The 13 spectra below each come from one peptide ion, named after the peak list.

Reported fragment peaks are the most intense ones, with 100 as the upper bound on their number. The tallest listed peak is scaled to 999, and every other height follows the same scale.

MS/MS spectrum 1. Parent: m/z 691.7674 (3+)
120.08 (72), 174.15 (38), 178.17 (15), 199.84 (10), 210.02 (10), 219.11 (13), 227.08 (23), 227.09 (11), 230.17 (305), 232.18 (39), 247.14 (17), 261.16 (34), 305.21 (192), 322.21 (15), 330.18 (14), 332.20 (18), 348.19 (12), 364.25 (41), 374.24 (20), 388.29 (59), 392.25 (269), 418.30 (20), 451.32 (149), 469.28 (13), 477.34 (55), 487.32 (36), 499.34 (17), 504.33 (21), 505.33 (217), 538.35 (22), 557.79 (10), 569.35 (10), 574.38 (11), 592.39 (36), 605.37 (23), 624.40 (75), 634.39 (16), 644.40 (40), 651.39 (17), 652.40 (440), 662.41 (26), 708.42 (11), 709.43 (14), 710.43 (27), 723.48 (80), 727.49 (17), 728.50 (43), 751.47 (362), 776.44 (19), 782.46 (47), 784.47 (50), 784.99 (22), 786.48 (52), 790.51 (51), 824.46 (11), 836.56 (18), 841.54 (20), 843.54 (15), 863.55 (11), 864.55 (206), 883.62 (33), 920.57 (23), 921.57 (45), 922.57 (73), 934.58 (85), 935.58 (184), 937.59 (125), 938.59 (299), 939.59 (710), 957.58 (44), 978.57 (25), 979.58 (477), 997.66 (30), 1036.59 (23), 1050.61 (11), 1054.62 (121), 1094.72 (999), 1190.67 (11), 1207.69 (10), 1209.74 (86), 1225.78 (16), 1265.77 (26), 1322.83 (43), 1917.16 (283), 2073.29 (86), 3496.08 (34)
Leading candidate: (+304.21)-SLFVIDPNK(+304.21)K(+304.21)
Confidence: almost certain
Other possibilities: none
Annotation:
120.08	immonium F
247.14	int FV
261.16	int LF
305.21	whole tag
364.25	a1
392.25	b1
451.32	y1
477.34	a2
487.32	b2-H2O
499.34	y3++
505.33	b2
605.37	y5++
624.40	a3
634.39	b3-H2O
644.40	int PNK(+304.21)
652.40	b3
723.48	a4
751.47	b4
784.99	y8++
836.56	a5
864.55	b5
883.62	y2
979.58	b6
997.66	y3
1094.72	y4
1190.67	b8
1209.74	y5
1322.83	y6
2073.29	precursor

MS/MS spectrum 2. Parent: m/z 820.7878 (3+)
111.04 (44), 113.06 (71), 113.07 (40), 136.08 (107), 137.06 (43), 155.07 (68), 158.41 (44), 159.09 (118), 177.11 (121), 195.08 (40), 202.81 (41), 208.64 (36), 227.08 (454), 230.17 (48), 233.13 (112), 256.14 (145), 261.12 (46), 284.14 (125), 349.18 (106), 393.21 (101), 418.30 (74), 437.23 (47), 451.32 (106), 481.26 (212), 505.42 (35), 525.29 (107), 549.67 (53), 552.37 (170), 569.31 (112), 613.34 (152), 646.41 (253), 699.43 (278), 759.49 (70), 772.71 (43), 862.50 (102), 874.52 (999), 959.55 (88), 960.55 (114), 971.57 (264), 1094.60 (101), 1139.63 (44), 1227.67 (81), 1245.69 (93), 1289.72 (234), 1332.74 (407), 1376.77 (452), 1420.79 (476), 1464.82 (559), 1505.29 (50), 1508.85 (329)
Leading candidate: (+304.21)-LIDIDPWMVNPYFTK(+304.21)
Confidence: almost certain
Other possibilities: none
Annotation:
136.08	immonium Y
159.09	immonium W
418.30	b1
451.32	y1
552.37	y2
646.41	b3
699.43	y3
759.49	b4
862.50	y4
874.52	b5
959.55	y5
971.57	b6
1139.63	b7-H2O

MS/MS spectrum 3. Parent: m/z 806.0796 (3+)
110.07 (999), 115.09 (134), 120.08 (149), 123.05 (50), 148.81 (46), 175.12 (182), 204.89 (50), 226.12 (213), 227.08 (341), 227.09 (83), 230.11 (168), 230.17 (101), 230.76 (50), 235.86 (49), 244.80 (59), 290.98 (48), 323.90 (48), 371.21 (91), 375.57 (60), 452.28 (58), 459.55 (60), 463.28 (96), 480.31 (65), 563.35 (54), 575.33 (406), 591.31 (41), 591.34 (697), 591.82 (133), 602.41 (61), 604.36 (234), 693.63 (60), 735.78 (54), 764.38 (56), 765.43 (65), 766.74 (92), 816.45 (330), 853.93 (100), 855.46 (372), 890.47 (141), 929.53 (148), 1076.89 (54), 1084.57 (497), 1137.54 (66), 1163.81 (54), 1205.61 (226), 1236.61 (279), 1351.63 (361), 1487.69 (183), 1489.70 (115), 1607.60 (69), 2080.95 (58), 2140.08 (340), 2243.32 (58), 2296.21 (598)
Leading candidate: (+304.21)-ASQPQLHDVMDISDWITR
Confidence: highly likely
Other possibilities: none
Annotation:
110.07	immonium H
175.12	y1
463.28	b2
563.35	a3
575.33	y4
591.31	b8++
591.34	b3
816.45	b5
890.47	y7
929.53	b6
1487.69	y12

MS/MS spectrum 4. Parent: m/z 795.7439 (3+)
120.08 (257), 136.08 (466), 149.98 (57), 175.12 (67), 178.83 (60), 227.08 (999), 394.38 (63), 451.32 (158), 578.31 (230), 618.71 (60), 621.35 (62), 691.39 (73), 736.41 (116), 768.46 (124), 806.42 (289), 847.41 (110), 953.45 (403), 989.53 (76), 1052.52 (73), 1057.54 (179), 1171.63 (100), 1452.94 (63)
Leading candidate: (+304.21)-ASDIDM(+15.99)VYLTGYGFPLFR
Confidence: highly likely
Other possibilities: none
Annotation:
120.08	immonium F
136.08	immonium Y
175.12	y1
578.31	b3
691.39	b4
736.41	y6
806.42	b5
953.45	b6
1052.52	b7
1057.54	y9

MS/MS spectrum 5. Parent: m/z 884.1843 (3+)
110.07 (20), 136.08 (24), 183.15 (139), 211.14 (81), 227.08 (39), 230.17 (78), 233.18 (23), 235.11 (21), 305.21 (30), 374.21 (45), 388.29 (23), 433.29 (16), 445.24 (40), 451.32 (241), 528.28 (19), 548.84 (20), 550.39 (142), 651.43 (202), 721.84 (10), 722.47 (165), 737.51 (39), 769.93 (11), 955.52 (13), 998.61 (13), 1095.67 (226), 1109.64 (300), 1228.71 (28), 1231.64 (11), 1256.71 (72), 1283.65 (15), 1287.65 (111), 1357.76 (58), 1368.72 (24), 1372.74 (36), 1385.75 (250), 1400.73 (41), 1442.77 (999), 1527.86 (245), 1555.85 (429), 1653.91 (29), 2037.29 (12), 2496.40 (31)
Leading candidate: (+304.21)-K(+304.21)AGEDFEGIPIYATVK(+304.21)
Confidence: almost certain
Other possibilities: none
Annotation:
136.08	immonium Y
183.15	int IP-CO
211.14	int IP
235.11	int YA
305.21	whole tag
374.21	int PIY
433.29	b3++
445.24	int PIYA
451.32	y1
550.39	y2
651.43	y3
722.47	y4
737.51	b1
769.93	b9-NH3++
998.61	y6
1095.67	y7
1109.64	b5
1228.71	a6
1256.71	b6
1357.76	a7
1368.72	b7-NH3
1385.75	b7
1442.77	b8
1527.86	a9
1555.85	b9

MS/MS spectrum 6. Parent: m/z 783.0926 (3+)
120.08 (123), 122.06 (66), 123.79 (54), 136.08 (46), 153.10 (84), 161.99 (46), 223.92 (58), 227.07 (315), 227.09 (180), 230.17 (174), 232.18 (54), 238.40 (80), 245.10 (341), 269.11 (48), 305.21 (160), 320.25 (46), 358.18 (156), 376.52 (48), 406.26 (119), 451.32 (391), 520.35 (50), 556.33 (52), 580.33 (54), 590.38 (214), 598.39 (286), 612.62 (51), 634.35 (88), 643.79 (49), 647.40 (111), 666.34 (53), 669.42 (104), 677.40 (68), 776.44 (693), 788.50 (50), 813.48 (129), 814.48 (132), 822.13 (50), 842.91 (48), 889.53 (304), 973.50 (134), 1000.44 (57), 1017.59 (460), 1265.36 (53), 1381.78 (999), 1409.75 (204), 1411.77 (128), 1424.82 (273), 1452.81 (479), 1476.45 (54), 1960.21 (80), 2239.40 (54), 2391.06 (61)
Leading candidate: (+304.21)-TIAGEIQPM(+15.99)LC(+57.02)GSAFK(+304.21)
Confidence: almost certain
Other possibilities: none
Annotation:
120.08	immonium F
305.21	whole tag
358.18	int PM(+15.99)L
406.26	b1
451.32	y1
590.38	b3
598.39	y2
647.40	b4
669.42	y3
776.44	b5
813.48	y5
814.48	y5 M+1
889.53	b6
973.50	y6
1017.59	b7

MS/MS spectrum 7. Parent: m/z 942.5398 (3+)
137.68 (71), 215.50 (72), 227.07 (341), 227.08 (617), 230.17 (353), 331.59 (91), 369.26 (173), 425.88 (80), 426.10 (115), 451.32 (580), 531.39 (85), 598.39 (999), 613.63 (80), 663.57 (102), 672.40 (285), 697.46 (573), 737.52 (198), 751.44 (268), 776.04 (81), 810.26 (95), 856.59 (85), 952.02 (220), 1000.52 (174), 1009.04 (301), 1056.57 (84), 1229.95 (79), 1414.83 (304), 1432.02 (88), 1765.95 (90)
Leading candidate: (+304.21)-K(+304.21)FPTFNASLDGDNLVFK(+304.21)
Confidence: highly likely
Other possibilities: none
Annotation:
369.26	b1++
451.32	y1
598.39	y2
672.40	b6++
697.46	y3
737.52	b1
751.44	b8++
856.59	a2
1056.57	b14-NH3++
1414.83	b7

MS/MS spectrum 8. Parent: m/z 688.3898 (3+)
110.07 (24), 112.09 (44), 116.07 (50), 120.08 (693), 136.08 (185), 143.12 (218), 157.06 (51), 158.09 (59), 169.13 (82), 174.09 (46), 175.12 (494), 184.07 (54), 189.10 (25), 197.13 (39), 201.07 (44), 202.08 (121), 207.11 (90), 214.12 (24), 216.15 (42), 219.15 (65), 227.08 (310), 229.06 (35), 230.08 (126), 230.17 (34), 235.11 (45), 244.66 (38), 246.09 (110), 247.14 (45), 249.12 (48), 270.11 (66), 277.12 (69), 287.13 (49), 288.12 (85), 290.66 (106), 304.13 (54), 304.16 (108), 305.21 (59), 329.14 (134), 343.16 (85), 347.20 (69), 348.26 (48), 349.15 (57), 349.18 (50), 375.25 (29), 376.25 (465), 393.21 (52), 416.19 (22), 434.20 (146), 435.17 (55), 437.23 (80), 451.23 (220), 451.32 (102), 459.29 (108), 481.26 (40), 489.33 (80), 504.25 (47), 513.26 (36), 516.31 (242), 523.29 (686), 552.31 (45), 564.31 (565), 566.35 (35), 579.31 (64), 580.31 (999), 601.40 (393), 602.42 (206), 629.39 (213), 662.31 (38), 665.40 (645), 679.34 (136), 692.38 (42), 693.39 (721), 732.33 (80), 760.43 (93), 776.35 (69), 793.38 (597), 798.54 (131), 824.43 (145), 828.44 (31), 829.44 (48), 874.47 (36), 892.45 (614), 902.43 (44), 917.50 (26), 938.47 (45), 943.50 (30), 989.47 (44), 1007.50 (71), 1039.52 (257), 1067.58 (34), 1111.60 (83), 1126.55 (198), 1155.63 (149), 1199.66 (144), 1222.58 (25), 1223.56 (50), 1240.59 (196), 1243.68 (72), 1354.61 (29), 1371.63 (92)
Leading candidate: (+304.21)-AIIPVYLSGLPVDMDR
Confidence: highly likely
Other possibilities: none
Annotation:
112.09	immonium R-NH3
136.08	immonium Y
158.09	y1-NH3
175.12	y1
305.21	whole tag
348.26	a1
376.25	b1
489.33	b2
602.42	b3
732.33	y6
798.54	b5
902.43	y8
989.47	y9

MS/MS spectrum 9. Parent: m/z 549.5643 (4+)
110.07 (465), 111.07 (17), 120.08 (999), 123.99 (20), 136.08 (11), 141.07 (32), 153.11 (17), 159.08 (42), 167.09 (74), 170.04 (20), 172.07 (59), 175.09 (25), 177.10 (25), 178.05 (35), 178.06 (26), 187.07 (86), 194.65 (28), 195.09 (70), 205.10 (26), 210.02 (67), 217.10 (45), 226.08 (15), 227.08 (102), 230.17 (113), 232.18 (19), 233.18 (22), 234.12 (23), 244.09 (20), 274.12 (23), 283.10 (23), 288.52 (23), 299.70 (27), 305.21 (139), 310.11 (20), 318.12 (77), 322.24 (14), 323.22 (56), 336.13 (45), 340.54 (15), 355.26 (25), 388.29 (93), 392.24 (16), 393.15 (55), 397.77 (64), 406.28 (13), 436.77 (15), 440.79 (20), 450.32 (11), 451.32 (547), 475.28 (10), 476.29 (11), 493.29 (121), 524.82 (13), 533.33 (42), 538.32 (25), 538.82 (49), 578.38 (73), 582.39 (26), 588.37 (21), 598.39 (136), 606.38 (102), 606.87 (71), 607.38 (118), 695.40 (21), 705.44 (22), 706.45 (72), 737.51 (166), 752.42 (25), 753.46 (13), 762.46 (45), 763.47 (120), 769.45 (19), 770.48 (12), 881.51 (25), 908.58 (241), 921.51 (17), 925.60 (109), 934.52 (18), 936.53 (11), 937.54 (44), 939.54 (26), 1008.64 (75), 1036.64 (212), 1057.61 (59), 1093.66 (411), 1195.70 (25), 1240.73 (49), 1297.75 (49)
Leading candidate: (+304.21)-K(+304.21)GNQGFGEGNFK(+304.21)
Confidence: almost certain
Other possibilities: none
Annotation:
120.08	immonium F
159.08	int GE-CO
172.07	int GN
177.10	int GF-CO
187.07	int GE
205.10	int GF
226.08	int GEG-H2O
244.09	int GEG
299.70	y2++
305.21	whole tag
397.77	b2++
451.32	y1
538.32	b5-H2O++
538.82	b5-NH3++
598.39	y2
695.40	y3-NH3
737.51	b1
752.42	y4-NH3
769.45	y4
908.58	b3
1008.64	a4
1036.64	b4
1093.66	b5
1240.73	b6
1297.75	b7

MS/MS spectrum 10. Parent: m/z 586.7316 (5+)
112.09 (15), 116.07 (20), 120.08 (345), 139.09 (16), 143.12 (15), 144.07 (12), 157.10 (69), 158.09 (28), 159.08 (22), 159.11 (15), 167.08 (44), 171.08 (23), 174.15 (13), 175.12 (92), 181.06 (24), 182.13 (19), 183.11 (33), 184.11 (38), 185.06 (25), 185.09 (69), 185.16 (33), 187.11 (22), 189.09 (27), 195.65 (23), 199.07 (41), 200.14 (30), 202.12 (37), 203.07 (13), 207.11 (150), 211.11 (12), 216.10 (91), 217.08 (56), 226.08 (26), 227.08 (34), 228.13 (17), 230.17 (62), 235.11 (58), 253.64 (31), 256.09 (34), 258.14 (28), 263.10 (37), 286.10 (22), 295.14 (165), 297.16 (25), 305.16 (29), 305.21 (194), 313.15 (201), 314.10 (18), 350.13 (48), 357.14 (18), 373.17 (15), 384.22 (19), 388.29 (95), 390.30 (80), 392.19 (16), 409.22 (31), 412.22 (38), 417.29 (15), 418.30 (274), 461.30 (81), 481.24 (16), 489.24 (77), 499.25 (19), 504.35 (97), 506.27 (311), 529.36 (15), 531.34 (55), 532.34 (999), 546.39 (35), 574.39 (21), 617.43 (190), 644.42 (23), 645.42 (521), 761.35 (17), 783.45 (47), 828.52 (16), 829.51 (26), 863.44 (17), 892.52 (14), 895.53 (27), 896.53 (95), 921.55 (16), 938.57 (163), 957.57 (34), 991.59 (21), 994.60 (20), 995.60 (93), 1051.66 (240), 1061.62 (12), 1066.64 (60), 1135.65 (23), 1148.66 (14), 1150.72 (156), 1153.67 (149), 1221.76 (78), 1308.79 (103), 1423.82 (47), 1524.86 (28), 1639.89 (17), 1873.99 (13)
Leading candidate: (+304.21)-LNIPSQVSFDTDSAVIK(+304.21)PSFR
Confidence: almost certain
Other possibilities: none
Annotation:
112.09	immonium R-NH3
120.08	immonium F
157.10	int PS-CO
158.09	y1-NH3
159.08	int SA
159.11	int VS-CO
167.08	int PS-H2O
175.12	y1
185.06	int DS-H2O
185.09	int PS
187.11	int VS
189.09	int DT-CO
199.07	int DT-H2O
200.14	int NI-CO
203.07	int DS
207.11	int SF-CO
216.10	int SQ
217.08	int DT
228.13	int NI
235.11	int SF
253.64	y4++
258.14	int SAV
263.10	int FD
295.14	int PSQ-H2O
305.16	y2-NH3
305.21	whole tag
313.15	int PSQ
350.13	int SFD
373.17	int DSAV
390.30	a1
392.19	y3-NH3
409.22	y3
412.22	int NIPS
418.30	b1
489.24	y4-NH3
499.25	int PSQVS
504.35	a2
506.27	y4
532.34	b2
546.39	int IK(+304.21)
617.43	a3
645.42	b3
829.51	b5
921.55	y5-NH3
938.57	y5
957.57	b6
1051.66	y6
1150.72	y7
1221.76	y8
1308.79	y9
1423.82	y10
1524.86	y11
1639.89	y12
1873.99	y14

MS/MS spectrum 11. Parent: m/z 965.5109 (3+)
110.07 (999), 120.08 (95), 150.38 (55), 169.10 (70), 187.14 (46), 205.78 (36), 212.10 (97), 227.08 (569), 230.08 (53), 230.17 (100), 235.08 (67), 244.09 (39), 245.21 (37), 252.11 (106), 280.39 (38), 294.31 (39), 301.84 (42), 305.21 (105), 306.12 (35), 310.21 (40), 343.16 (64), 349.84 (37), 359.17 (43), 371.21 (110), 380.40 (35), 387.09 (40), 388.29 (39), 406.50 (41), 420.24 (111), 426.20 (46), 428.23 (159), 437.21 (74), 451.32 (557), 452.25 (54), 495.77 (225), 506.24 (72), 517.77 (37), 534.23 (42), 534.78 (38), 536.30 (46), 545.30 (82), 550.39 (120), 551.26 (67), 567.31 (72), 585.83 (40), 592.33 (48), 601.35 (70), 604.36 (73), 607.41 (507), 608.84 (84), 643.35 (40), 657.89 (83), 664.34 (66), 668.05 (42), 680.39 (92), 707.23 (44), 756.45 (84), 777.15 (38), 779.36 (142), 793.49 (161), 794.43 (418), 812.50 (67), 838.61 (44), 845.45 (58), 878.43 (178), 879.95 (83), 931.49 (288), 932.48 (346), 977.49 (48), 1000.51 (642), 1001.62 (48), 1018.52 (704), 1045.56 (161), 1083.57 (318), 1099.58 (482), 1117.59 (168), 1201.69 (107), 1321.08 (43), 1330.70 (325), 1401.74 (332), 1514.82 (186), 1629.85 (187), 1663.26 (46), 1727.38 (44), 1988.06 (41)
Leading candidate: (+304.21)-DFINHSVVNALDEAASNWGVK(+304.21)
Confidence: almost certain
Other possibilities: none
Annotation:
110.07	immonium H
120.08	immonium F
252.11	int NH
305.21	whole tag
420.24	b1
451.32	y1
550.39	y2
567.31	b2
607.41	y3
608.84	b8++
680.39	b3
793.49	y4
794.43	b4
879.95	b13++
931.49	b5
1000.51	b6-H2O
1018.52	b6
1099.58	b7-H2O
1117.59	b7
1330.70	b9
1401.74	b10
1514.82	b11
1629.85	b12

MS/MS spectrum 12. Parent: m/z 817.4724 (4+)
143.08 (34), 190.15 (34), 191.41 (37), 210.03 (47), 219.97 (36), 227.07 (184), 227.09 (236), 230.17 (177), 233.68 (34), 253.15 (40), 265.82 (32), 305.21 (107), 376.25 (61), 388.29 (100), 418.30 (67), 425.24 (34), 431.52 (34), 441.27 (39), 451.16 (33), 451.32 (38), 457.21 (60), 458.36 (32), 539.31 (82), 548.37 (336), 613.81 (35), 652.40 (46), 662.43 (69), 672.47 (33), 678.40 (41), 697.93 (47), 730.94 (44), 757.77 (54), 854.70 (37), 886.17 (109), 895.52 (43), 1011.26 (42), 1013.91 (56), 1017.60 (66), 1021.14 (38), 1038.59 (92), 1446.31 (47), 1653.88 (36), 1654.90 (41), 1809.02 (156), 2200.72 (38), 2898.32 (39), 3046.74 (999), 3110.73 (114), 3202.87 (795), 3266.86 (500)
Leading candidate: (+304.21)-AYLM(+15.99)LNK(+304.21)PAGVEC(+57.02)SQK(+304.21)PK(+304.21)
Confidence: highly likely
Other possibilities: none
Annotation:
305.21	whole tag
376.25	b1
451.32	y1
539.31	b2
548.37	y2
652.40	b3
678.40	y6++
1446.31	y17++
1809.02	y11
3266.86	precursor

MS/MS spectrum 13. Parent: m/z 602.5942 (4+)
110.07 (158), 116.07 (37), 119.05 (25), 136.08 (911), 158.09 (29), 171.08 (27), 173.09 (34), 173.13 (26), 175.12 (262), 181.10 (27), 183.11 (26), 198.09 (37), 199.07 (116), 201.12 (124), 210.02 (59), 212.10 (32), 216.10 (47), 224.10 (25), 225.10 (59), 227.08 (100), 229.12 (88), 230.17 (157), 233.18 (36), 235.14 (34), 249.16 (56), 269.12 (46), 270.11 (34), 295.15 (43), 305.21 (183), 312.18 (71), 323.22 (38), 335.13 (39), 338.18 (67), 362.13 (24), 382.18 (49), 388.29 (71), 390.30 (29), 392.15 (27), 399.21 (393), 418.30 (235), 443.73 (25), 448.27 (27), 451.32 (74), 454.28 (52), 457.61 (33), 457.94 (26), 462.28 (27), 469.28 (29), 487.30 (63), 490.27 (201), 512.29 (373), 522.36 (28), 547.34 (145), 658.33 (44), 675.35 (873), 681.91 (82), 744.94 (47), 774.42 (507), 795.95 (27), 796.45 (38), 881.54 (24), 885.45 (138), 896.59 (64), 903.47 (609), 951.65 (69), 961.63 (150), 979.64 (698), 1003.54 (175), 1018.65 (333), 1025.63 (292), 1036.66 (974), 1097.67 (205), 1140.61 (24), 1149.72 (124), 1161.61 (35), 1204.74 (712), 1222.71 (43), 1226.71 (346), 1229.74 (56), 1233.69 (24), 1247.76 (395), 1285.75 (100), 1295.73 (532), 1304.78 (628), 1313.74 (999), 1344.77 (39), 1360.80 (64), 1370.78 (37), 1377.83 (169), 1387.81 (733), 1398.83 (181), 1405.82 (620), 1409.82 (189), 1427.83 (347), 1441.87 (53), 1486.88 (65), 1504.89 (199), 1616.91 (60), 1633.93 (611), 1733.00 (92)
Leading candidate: (+304.21)-IEK(+304.21)GPNGTVEVYISHR
Confidence: almost certain
Other possibilities: none
Annotation:
110.07	immonium H
136.08	immonium Y
158.09	y1-NH3
173.13	int TV-CO
175.12	y1
183.11	int TV-H2O
201.12	int TV
212.10	int PN
225.10	int SH
229.12	int VE
269.12	int GPN
295.15	y2-NH3
305.21	whole tag
312.18	y2
338.18	y5++
382.18	y3-NH3
390.30	a1
399.21	y3
418.30	b1
512.29	y4
547.34	b2
658.33	y5-NH3
675.35	y5
774.42	y6
885.45	y7-H2O
903.47	y7
951.65	a3
961.63	b3-H2O
979.64	b3
1018.65	b4-H2O
1036.66	b4
1229.74	b6-H2O
1247.76	b6
1304.78	b7
1377.83	a8
1387.81	b8-H2O
1405.82	b8
1486.88	b9-H2O
1504.89	b9
1616.91	b10-NH3
1633.93	b10
1733.00	b11

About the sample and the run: Proteolytic enzyme: trypsin. Instrument: Orbitrap Exploris 480. Charge deconvolution was applied to those fragments whose charge was readable.